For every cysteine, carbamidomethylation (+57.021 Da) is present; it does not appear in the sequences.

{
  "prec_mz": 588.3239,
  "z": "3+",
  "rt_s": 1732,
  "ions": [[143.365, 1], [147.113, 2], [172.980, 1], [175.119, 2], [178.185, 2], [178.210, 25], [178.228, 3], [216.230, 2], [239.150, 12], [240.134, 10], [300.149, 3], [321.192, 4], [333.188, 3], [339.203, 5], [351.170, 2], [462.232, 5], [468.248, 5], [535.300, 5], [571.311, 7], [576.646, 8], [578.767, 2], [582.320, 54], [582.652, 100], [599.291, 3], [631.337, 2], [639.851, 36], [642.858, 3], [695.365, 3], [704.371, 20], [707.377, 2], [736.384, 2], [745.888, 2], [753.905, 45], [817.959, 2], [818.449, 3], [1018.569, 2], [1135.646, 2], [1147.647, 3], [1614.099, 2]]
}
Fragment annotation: y1 = 175.119, b2-H2O = 239.150, b2-NH3 = 240.134, y5^2+ = 300.149, y3 = 333.188, b3-NH3 = 339.203, y4 = 462.232, b4-NH3 = 468.248, b5 = 582.320, prec-NH3^3+ = 582.652, y5 = 599.291, y11-NH3^2+ = 631.337, y11^2+ = 639.851, b11-NH3^2+ = 642.858, y12-H2O^2+ = 695.365, y12^2+ = 704.371, b12-NH3^2+ = 707.377, y13^2+ = 753.905, y14^2+ = 817.959, b10-NH3 = 1147.647
Peptide call: QKVEPLRAELHEGTR [very strong, 99%]
Chemical formula: C75H127N25O24
Monoisotopic mass: 1761.9486 Da
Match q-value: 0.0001
Residues the ladder does not order: L6-L10, G13-T14

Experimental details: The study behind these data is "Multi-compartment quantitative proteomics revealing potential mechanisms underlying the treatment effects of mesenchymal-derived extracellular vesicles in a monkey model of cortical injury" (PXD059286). Organism(s): Macaca mulatta. The sample was digested using trypsin. The mass spectrometer used was Orbitrap Fusion Lumos, with HCD as the fragmentation method.